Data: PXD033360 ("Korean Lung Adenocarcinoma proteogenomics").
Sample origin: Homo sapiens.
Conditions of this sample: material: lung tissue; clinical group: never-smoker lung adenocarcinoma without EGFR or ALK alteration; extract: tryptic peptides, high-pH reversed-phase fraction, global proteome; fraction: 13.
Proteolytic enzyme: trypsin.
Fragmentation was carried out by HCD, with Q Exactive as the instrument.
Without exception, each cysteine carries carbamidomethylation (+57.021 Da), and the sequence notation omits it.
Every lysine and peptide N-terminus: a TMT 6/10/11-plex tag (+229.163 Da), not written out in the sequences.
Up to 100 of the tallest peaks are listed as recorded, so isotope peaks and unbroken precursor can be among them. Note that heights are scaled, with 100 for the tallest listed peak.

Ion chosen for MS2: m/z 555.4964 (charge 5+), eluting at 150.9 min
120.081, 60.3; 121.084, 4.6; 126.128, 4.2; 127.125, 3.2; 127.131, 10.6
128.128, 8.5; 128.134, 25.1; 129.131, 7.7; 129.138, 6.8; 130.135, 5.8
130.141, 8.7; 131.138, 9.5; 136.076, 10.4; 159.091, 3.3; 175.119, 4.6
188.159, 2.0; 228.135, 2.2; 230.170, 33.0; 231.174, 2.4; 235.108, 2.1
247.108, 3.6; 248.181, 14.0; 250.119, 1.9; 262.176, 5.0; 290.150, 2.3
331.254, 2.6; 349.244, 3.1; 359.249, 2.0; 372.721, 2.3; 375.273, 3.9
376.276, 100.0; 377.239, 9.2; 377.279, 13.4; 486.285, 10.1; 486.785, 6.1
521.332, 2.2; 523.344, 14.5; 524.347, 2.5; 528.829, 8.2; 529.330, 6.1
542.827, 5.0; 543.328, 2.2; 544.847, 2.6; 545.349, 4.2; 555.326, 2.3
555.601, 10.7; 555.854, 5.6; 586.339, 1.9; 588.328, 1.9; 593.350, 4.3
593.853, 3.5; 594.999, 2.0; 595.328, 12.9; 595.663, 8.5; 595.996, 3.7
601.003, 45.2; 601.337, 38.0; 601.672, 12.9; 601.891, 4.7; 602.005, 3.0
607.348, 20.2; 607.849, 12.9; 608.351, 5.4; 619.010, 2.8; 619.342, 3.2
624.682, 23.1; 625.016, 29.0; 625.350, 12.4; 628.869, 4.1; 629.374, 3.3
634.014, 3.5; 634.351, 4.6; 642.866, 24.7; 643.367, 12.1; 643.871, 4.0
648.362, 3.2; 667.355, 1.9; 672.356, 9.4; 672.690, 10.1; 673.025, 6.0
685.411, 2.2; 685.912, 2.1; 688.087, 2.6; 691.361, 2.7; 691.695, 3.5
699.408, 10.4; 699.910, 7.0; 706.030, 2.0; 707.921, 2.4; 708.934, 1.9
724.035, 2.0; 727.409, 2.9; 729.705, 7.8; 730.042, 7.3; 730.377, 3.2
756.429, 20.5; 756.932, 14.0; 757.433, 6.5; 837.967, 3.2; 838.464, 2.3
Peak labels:
376.28 → y1 +K
523.34 → y2 +F
262.18 → y2++
377.24 → b1 +F
372.72 → b4++ +PNR
486.29 → b6++ +LN
542.83 → b7++ +L
607.35 → b8++ +E
642.87 → b9++ +A
699.41 → b10++ +I
756.43 → b11++ +N
837.97 → b12++ +Y
359.25 → y1-NH3
727.41 → b4-NH3
634.35 → b9-NH3++
349.24 → a1
228.14 → internal LN
595.33 → internal PNRLN
120.08 → Imm-F
136.08 → Imm-Y
230.17 → intact tag
126.13 → reporter ion
127.13 → reporter ion
127.13 → reporter ion
128.13 → reporter ion
128.13 → reporter ion
129.13 → reporter ion
129.14 → reporter ion
130.14 → reporter ion
130.14 → reporter ion
131.14 → reporter ion
121.08 → Imm-F iso1
231.17 → intact tag iso1
377.28 → y1 iso1
486.79 → b6++ iso1
524.35 → y2 iso1
543.33 → b7++ iso1
607.85 → b8++ iso1
608.35 → b8++ iso2
643.37 → b9++ iso1
643.87 → b9++ iso2
699.91 → b10++ iso1
756.93 → b11++ iso1
757.43 → b11++ iso2
838.46 → b12++ iso1
Possible peptides:
- FPNRLNLEAINYM[Oxidation]AADGDFK	highly likely
Formula: C119[13C]8H195N29[15N]2O36S
Explained intensity: 60%
Bonds covered: 11 of 19
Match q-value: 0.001
Measured neutral mass: 2772.446 Da
Residues the ladder does not order: P2-R4, L5-N6, M13-D18